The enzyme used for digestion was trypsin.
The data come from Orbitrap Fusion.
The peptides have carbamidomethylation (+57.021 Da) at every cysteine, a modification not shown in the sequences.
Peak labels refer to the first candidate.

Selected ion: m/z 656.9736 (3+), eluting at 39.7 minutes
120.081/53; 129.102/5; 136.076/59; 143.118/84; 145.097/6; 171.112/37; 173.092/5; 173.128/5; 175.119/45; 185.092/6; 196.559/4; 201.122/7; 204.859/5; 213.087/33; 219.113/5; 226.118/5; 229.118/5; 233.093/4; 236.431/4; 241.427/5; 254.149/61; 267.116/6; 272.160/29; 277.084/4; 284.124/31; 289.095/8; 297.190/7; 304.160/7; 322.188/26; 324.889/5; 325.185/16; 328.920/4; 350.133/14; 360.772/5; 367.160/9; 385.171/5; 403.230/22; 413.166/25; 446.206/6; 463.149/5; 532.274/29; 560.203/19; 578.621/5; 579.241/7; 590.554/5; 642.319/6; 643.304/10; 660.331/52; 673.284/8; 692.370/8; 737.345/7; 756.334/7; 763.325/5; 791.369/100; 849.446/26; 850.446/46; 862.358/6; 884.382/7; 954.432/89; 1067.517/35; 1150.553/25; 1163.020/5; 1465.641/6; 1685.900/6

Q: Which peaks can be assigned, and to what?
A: 175.12 is y1 +R; 304.16 is y2 +E; 403.23 is y3 +V; 532.27 is y4 +E; 660.33 is y5 +Q; 791.37 is y6 +M; 954.43 is y7 +Y; 1067.52 is y8 +L; 171.11 is b2 +GL; 272.16 is b3 +T; 642.32 is y5-H2O; 643.30 is y5-NH3; 1150.55 is y9-CH4SO; 756.33 is y12-H2O^2; 254.15 is b3-H2O; 325.19 is b4-H2O; 737.35 is b8-H2O; 884.38 is b9-H2O; 143.12 is a2; 145.10 is int TA-CO; 173.09 is int TA; 185.09 is int PD-CO; 201.12 is int EV-CO; 213.09 is int PD; 229.12 is int EV; 277.08 is int EM(ox); 284.12 is int APD; 385.17 is int TAPD; 413.17 is int PDAE; 463.15 is int DAEM(ox); 560.20 is int PDAEM(ox); 673.28 is int PDAEM(ox)L; 136.08 is Y immonium

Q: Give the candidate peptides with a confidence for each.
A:
- GLTAPDAEM(ox)LYMQEVER, near certain, 99%

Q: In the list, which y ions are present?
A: y1, y2, y3, y4, y5, y6, y7 and y8.

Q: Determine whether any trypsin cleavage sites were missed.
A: No site was missed.

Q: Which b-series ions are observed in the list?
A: b2 and b3.

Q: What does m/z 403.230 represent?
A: That's y3 at m/z 403.230, in other words the last 3 residues (VER), charge 1+.